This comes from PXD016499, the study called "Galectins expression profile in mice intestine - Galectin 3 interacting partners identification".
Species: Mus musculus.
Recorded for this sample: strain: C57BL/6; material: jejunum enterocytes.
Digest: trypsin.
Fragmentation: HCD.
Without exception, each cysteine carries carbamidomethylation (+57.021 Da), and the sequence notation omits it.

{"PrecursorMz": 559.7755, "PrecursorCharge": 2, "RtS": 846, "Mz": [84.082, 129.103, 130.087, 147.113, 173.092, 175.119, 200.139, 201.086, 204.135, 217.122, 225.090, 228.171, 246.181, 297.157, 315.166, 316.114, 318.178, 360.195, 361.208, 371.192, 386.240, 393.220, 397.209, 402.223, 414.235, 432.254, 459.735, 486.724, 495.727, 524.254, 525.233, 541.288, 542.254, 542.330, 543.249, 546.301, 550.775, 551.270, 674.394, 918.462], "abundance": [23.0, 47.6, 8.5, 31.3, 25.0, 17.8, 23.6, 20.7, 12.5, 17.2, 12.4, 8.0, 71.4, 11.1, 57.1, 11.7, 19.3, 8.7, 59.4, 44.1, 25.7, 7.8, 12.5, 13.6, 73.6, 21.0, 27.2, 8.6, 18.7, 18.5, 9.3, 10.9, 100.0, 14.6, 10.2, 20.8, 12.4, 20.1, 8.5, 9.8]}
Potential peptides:
- AEDEKQRDK (confidence 0.99)
Modified residues: none | Molecular formula: C44H75N15O19 | Precursor error: +0.1 ppm | Share of listed intensity explained: 32% | Bonds covered: 6 of 8 | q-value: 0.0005 | Protein match: Heat shock cognate 71 kDa protein (Hspa8, P63017) | Protein positions: 527-535 | Taxon: Mus musculus | Residues whose order the peaks leave open: Q6-D8
Peak identities:
147.113  y(1) +K
546.301  y(4) +QRD
674.394  y(5) +K
402.223  y(6)++ +E
918.462  y(7) +D
459.735  y(7)++
524.254  y(8)++ +E
201.086  b(2) +AE
316.114  b(3) +D
486.724  b(8)++
129.103  y(1)-H2O
130.087  y(1)-NH3
393.220  y(6)-H2O++
173.092  a(2)
550.775  parent-H2O++
551.270  parent-NH3++
84.082  imm K-NH3